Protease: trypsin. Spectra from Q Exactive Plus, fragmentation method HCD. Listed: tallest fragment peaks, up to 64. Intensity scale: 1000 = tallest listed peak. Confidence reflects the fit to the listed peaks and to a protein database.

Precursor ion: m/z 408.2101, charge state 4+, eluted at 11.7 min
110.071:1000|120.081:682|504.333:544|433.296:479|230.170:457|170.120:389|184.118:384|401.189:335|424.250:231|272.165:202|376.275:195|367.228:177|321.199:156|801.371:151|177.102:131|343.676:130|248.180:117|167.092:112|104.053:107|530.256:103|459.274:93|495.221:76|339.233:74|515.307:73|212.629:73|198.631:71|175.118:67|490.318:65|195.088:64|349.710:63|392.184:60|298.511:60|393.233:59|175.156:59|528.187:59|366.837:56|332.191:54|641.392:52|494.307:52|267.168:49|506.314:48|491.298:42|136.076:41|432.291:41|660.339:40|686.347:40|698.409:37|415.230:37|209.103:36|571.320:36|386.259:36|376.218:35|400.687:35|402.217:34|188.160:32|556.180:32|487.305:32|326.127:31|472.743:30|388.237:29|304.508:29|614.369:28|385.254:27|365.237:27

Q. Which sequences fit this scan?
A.
#1 [+229.1629]-HGFDDMGHAGK[+229.1629]: secure

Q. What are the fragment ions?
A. 104.05: Imm-M, 110.07: Imm-H, 120.08: Imm-F, 167.09: internal GH-28, 184.12: b1^2, 195.09: internal GH, 209.10: internal HA, 212.63: b2^2, 230.17: cleaved tag, 321.20: y4^2, 326.13: internal MGH, 339.23: a1, 343.68: b4^2, 349.71: y5^2, 367.23: b1, 376.28: y1, 392.18: b5-18^2, 401.19: b5^2, 415.23: y6^2, 424.25: b2, 433.30: y2, 472.74: y7^2, 487.31: y3-17, 495.22: b7^2, 504.33: y3, 530.26: y8^2, 571.32: b3, 641.39: y4, 686.35: b4, 698.41: y5, 801.37: b5

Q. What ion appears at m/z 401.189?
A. m/z 401.189 is b5^2: the first 5 residues (HGFDD), charge 2+.